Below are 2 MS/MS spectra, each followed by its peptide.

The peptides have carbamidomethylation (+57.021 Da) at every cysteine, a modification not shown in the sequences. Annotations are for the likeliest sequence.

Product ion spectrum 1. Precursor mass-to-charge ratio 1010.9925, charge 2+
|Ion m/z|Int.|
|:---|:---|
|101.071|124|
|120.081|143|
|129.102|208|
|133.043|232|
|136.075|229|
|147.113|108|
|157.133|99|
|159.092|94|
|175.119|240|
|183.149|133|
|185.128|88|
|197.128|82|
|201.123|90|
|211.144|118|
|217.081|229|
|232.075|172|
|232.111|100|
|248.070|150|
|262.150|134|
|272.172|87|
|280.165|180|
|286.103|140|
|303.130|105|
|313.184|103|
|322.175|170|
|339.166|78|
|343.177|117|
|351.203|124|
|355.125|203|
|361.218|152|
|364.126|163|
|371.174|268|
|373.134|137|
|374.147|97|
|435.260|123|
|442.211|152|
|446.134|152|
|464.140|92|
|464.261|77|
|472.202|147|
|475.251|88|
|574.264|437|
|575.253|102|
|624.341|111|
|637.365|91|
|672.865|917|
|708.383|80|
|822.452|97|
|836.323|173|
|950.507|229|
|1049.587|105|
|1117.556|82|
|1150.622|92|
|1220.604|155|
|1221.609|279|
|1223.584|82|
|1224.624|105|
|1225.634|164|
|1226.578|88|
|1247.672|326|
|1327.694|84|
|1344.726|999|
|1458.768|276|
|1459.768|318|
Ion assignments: imm. Q (101.071); imm. C(cam) (133.043); imm. Y (136.075); y1 (175.119); internal-TV (201.123); b2 (217.081); internal-SC (248.070); y2 (262.150); b3-H2O (286.103); y3 (361.218); internal-CVN (374.147); b4-H2O (446.134); b4 (464.140); y11(2+) (624.341); y5 (637.365); y12(2+) (672.865); y7 (822.452); y8 (950.507); y10 (1150.622); y11 (1247.672); y12-NH3 (1327.694); y12 (1344.726); y13 (1458.768); y13 M+1 (1459.768)
Interpretation: DTSCVNPPTVQNAYIVSR
Reliability: 0.99
Backbone bonds with an ion: 12 of 17

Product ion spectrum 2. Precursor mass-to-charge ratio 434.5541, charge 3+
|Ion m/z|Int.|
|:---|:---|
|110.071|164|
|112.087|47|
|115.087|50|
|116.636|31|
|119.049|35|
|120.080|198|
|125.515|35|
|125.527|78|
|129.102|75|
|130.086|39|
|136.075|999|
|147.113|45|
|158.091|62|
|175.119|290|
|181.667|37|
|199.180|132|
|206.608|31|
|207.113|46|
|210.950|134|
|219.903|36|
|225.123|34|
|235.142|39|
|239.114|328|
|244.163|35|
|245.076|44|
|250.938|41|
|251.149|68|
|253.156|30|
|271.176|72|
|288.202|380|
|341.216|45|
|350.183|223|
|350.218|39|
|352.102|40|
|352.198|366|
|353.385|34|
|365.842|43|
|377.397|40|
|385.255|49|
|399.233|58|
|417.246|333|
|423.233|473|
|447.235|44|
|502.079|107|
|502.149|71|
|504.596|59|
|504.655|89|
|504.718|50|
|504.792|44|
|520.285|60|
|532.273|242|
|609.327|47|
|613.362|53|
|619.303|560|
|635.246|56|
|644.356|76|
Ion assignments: imm. H (110.071); imm. R-NH3 (112.087); imm. Y (136.075); y1-NH3 (158.091); y1 (175.119); b2 (239.114); internal-DE (245.076); internal-HL (251.149); y2-NH3 (271.176); y2 (288.202); b3 (352.198); y3-H2O (399.233); y3 (417.246); b4 (423.233); b5 (520.285); y4 (532.273); y5 (619.303)
Interpretation: THLAPYSDELR
Reliability: 0.99
Backbone bonds with an ion: 9 of 10

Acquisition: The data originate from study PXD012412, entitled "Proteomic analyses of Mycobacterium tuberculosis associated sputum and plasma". Species in the dataset: Mycobacterium tuberculosis and Homo sapiens. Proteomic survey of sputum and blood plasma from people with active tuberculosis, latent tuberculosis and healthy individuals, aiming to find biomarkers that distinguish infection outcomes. Proteins digested by filter-aided sample preparation (FASP) with trypsin; shotgun LC-MS/MS on an Ultimate 3000 nano-LC coupled to a Q Exactive mass spectrometer, data-dependent acquisition. Proteolysis was carried out with trypsin. Recorded with HCD fragmentation (instrument: Q Exactive).